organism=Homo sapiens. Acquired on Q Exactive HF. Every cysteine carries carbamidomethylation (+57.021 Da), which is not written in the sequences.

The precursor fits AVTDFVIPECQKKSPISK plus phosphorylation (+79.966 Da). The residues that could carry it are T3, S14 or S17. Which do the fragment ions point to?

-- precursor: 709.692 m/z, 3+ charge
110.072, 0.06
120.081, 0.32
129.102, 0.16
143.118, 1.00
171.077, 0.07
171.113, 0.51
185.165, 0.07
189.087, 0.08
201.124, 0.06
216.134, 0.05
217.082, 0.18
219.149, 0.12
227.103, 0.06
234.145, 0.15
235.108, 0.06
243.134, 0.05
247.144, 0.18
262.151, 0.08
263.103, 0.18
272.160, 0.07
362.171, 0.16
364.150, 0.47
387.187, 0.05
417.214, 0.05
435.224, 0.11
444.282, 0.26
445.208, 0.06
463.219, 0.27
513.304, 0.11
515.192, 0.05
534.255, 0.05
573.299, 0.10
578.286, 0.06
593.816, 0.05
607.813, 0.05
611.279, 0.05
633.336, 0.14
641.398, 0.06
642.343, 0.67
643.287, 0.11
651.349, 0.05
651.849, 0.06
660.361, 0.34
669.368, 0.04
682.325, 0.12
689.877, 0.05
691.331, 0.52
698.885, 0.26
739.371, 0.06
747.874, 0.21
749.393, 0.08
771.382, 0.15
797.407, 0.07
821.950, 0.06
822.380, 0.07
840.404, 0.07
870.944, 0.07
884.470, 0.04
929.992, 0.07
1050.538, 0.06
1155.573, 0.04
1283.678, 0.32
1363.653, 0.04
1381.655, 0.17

The observation of y2 at 234.145 and y4 at 444.282 is consistent with S14 and inconsistent with S17. S14, not T3, is consistent with y11²⁺ at 691.331, y12²⁺ at 747.874 and y11 at 1381.655. The modification resides on S14; written in full, AVTDFVIPECQKKS[Phospho]PISK.

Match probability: 0.99
Fragment matches: 120.081 (imm F), 129.102 (y1-H2O), 143.118 (a2), 171.113 (b2), 189.087 (internal TD-CO), 201.124 (internal VT), 216.134 (y2-H2O), 217.082 (internal TD), 219.149 (internal FV-CO), 227.103 (internal PE), 234.145 (y2), 235.108 (internal DF-CO), 247.144 (internal FV), 263.103 (internal DF), 272.160 (b3), 362.171 (internal DFV), 364.150 (internal TDF), 387.187 (b4), 444.282 (y4), 463.219 (internal VTDF), 513.304 (y5-H3PO4), 515.192 (internal PECQ), 534.255 (b5), 578.286 (y9²⁺), 593.816 (y10-H3PO4²⁺), 611.279 (y5), 641.398 (y6-H3PO4), 642.343 (y11-H3PO4²⁺), 643.287 (internal PECQK), 682.325 (y11-H2O²⁺), 691.331 (y11²⁺), 698.885 (y12-H3PO4²⁺), 739.371 (y6), 747.874 (y12²⁺), 771.382 (internal PECQKK), 797.407 (y13²⁺), 821.950 (y14-H3PO4²⁺), 870.944 (y14²⁺), 929.992 (y16-H3PO4²⁺), 1283.678 (y11-H3PO4), 1363.653 (y11-H2O), 1381.655 (y11)